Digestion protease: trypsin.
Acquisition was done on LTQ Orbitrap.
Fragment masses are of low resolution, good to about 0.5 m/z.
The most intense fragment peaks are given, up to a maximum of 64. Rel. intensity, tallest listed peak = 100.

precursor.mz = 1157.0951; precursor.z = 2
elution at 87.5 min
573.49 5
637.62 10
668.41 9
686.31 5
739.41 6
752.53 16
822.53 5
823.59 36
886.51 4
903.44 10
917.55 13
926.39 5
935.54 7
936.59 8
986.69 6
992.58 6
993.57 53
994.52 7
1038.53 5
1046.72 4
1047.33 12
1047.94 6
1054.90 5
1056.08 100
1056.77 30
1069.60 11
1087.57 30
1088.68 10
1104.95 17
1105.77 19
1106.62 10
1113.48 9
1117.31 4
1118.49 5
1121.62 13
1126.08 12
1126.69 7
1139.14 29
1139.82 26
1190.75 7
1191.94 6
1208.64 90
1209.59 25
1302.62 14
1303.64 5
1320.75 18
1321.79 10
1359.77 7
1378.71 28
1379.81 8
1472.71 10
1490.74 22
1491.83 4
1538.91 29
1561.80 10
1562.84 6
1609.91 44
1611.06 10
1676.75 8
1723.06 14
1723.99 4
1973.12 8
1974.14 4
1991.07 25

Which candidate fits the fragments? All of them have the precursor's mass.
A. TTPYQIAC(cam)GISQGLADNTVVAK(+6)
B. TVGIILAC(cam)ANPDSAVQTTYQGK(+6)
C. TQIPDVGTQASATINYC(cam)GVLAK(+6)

Best fit: A
Matches (b and y ions) = 21 for A, 6 for B and 2 for C.

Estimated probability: 99%
Peak annotations: 573.49 b5-H2O, 637.62 y6, 686.31 b6-H2O, 752.53 y7, 823.59 y8, 917.55 b8-H2O, 926.39 y18^2, 935.54 b8, 936.59 y9, 992.58 b9, 993.57 y10, 994.52 y10 13C, 1047.33 y20-H2O^2, 1056.08 y20^2, 1087.57 b10-H2O, 1105.77 b10, 1106.62 b10 13C, 1121.62 y11, 1190.75 y12-H2O, 1191.94 y12-H2O 13C, 1208.64 y12, 1209.59 y12 13C, 1302.62 b12-H2O, 1320.75 b12, 1359.77 b13-H2O, 1378.71 y14, 1379.81 y14 13C, 1490.74 b14, 1491.83 b14 13C, 1538.91 y15, 1561.80 b15, 1562.84 b15 13C, 1609.91 y16, 1611.06 y16 13C, 1676.75 b16, 1723.06 y17, 1723.99 y17 13C, 1973.12 b19-H2O, 1991.07 b19